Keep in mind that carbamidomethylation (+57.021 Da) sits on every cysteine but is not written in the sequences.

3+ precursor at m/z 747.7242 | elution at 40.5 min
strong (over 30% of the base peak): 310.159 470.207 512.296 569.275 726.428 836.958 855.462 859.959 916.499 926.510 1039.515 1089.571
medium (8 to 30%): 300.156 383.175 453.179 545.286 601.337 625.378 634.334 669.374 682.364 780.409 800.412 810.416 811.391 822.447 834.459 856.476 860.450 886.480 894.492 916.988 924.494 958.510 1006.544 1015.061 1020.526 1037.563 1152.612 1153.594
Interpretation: DK(bio)VIELDLYAETLSHLR (65%)
Measured neutral mass: 2240.151 Da
Labelled peaks:
m/z 512.296: y4
m/z 625.378: y5
m/z 726.428: y6
m/z 855.462: y7
m/z 926.510: y8
m/z 1089.571: y9
m/z 545.286: y9²⁺
m/z 780.409: y13²⁺
m/z 836.958: y14²⁺
m/z 886.480: y15²⁺
m/z 470.207: b2
m/z 569.275: b3
m/z 682.364: b4
m/z 811.391: b5
m/z 924.494: b6
m/z 1039.515: b7
m/z 1152.612: b8
m/z 453.179: b2-NH3

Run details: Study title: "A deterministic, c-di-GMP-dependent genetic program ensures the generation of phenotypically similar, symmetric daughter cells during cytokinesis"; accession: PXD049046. The sample derives from Myxococcus xanthus. Sample conditions: material: cells; treatment: biotin 100 µM and cephalexin 35 µg/ml; time: 4 h; medium: 1% CTT liquid medium; extract: streptavidin enrichment of biotinylated proteins, on-bead tryptic digest. For digestion, trypsin was used. The instrument was Orbitrap Exploris 480, and the fragmentation method was HCD.